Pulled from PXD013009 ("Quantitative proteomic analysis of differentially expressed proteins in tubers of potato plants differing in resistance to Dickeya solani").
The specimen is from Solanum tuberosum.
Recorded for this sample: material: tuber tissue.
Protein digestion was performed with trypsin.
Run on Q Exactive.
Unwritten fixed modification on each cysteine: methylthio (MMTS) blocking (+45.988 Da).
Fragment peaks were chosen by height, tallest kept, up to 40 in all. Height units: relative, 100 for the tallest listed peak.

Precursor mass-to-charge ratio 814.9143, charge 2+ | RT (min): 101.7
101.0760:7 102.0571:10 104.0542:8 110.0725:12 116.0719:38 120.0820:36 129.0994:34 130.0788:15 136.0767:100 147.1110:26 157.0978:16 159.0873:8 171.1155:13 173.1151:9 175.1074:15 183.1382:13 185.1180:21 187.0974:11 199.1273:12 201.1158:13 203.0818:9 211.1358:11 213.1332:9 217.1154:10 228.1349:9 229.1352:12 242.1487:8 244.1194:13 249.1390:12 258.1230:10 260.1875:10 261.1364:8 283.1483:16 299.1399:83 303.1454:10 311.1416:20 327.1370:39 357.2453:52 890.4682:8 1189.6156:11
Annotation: 147.1110 -> y1 +K; 357.2453 -> y3 +PL; 890.4682 -> y8; 1189.6156 -> y11 +GEI; 327.1370 -> b2 +YY; 299.1399 -> a2; 104.0542 -> immonium M; 136.0767 -> immonium Y
ID: YYIGEIDMSTVPLK, 0.90
PTMs: none
Formula: C75H117N15O23S
Matched intensity: 42%
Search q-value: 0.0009
Source protein: Cytochrome b5 heme-binding domain-containing protein (KY290_018281, A0ABQ7VEI5)
Protein's organism: Solanum tuberosum
Observed mass: 1627.814 Da
Order not fixed by the main ion series: G4-I6, D7-V11, P12-L13